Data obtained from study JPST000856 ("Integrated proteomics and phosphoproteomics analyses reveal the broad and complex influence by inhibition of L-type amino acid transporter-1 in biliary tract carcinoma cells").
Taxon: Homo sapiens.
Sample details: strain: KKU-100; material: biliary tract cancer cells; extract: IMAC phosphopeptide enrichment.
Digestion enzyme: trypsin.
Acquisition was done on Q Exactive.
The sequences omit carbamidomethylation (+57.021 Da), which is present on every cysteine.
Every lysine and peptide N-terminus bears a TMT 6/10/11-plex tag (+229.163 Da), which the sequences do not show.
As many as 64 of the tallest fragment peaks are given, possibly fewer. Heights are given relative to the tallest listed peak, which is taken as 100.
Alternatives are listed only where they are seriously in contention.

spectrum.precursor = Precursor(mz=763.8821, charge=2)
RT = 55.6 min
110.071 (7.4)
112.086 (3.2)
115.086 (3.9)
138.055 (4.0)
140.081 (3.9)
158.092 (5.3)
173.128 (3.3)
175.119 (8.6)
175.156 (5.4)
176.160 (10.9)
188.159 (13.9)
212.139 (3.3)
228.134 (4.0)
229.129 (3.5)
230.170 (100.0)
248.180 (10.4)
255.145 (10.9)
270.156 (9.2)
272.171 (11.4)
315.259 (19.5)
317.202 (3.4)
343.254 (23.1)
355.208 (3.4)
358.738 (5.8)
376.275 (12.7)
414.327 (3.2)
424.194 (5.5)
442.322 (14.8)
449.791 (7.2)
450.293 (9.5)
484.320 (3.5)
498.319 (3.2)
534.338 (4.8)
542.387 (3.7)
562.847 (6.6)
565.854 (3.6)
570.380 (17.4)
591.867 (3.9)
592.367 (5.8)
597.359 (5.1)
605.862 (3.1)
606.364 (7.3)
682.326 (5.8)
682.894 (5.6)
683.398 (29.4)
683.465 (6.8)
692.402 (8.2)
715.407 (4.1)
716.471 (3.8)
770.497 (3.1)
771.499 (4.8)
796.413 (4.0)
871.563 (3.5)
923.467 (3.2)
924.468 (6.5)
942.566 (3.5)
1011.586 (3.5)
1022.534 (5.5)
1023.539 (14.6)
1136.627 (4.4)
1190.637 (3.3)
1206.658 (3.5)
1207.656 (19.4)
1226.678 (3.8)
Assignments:
230.170: intact tag
343.254: b1
315.259: a1
570.380: b3
442.322: b2
272.171: y2
255.145: y2-NH3
175.119: y1
683.465: b4
158.092: y1-NH3
542.387: a3
355.208: y3-CH4SO
112.086: Imm-R-NH3
414.327: a2
770.497: b5
Shortlist:
#1 IVQISGNS(+79.97)M(+15.99)PR (fairly high, 90%)
#2 IVQIS(+79.97)GNSM(+15.99)PR (very low, 10%)
Modifications: phosphorylation on S8 and oxidation on M9
Molecular formula: C58[13C]4H109N17[15N]O22PS
Mass error: -2.0 ppm
Bonds covered: 7 of 10
Protein's organism: Homo sapiens
Order taken from the database: G6-M9